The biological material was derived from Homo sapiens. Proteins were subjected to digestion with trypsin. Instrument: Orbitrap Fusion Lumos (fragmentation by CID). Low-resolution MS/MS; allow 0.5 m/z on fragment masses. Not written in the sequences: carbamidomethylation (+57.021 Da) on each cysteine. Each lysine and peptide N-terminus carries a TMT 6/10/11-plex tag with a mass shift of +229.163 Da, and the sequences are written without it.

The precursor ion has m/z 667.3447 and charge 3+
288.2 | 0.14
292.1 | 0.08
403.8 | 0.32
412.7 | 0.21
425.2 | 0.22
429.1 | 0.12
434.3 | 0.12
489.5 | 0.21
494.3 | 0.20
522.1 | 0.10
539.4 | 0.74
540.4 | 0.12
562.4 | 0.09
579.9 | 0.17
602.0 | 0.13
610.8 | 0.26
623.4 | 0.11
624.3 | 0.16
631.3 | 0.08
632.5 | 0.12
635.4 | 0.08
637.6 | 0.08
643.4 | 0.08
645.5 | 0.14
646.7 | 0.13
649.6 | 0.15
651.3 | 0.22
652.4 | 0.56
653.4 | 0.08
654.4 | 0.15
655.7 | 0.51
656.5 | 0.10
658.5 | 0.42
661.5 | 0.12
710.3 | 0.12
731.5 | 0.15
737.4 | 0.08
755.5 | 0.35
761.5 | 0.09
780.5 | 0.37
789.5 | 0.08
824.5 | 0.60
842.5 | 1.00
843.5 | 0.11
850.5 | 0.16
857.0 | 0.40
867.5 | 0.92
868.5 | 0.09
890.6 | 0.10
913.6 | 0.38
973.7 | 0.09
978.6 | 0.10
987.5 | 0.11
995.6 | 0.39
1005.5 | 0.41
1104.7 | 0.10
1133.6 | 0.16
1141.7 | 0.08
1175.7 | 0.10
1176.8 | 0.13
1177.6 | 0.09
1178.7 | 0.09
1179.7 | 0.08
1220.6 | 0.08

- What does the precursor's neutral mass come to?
  M = (m/z − 1.00728) × 3 = 1999.012 Da.

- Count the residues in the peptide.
  It has 15 residues.

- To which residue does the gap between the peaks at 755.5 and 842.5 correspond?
  Here the gap is 87.0, a match for serine (S) with its residue mass of 87.0.

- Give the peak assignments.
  {"y2 +IR": 288.2, "y3 +H": 425.2, "y4 +N": 539.4, "y5 +I": 652.4, "y6 +Q": 780.5, "y7 +S": 867.5, "y7++": 434.3, "y8 +Q": 995.6, "y9++ +Y": 579.9, "y10++ +S": 623.4, "b4": 654.4, "b5 +T": 755.5, "b6 +S": 842.5, "b7 +Y": 1005.5, "b8 +Q": 1133.6, "b9 +S": 1220.6, "b9++": 610.8, "b13++": 857.0, "b14++ +I": 913.6, "y5-NH3": 635.4, "y7-NH3": 850.5, "y8-NH3": 978.6, "y8-H2O++": 489.5, "y9-NH3": 1141.7, "b5-H2O": 737.4, "b6-H2O": 824.5, "b7-H2O": 987.5, "b7-H2O++": 494.3, "b9-H2O++": 602.0, "parent-H2O+++": 661.5, "y5 isotope": 653.4, "b6 isotope": 843.5, "y7 isotope": 868.5}

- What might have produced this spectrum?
  FYGGTSYQSQINHIR
How sure: 99%

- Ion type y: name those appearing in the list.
  y2, y3, y4, y5, y6, y7, y8, y9 and y10.

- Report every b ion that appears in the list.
  b4, b5, b6, b7, b8, b9, b13 and b14.

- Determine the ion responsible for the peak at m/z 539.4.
  It is y4 at m/z 539.4: the last 4 residues (NHIR), charge 1+.

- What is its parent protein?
  ATP-dependent RNA helicase DDX50 (DDX50, Q9BQ39), residues 243 to 257.